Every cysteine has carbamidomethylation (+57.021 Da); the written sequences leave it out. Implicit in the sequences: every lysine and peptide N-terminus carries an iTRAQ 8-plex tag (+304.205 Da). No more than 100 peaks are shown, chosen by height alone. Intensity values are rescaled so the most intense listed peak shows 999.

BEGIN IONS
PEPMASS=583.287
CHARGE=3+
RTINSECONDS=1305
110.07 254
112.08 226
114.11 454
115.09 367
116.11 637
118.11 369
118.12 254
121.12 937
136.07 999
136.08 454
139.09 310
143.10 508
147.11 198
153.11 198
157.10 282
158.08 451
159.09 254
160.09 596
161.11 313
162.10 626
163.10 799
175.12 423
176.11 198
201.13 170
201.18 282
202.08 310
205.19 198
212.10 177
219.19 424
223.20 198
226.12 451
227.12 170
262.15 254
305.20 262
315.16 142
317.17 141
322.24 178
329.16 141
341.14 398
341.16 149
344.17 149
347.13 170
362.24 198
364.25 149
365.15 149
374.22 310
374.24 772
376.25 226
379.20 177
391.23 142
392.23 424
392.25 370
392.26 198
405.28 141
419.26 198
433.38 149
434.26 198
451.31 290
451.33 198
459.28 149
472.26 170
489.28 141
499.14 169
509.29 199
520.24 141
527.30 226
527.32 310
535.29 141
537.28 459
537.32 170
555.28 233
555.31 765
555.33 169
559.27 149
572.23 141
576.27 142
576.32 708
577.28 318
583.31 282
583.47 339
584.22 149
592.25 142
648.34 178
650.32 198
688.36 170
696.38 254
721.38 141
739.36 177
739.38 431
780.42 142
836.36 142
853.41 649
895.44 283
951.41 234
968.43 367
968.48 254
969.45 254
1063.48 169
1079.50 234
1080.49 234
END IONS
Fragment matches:
- y1, 175.12
- y2, 262.15
- y4, 489.28
- y5, 576.32
- y6, 739.38
- y7, 853.41
- y8, 968.43
- b1, 392.25
- b2, 555.31
- b4, 780.42
- b5, 895.44
- y5-17, 559.27
- y8-17, 951.41
- a1, 364.25
- a2, 527.32
- precursor-18^3, 577.28
- internal NYS-18, 347.13
- internal NYS, 365.15
- imm(Y), 136.07
- reporter, 114.11
- reporter, 116.11
- reporter, 118.11
- reporter, 118.12
- reporter, 121.12
Hits:
* SYPQDNYSNLSR, probability 99%
Mods: only the fixed ones; Formula: C68[13C]7H114N21[15N]O26; Explained intensity: 33%; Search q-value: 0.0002; Protein: phenylalanine--tRNA ligase (FARS2, A0ABI7XXV9); Position in protein: 57-68; Neutral mass: 1746.839 Da

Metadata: The material is from Felis catus. Recorded for this sample: time: 7 days post-infection. The sample was digested using trypsin. Recorded on TripleTOF 5600.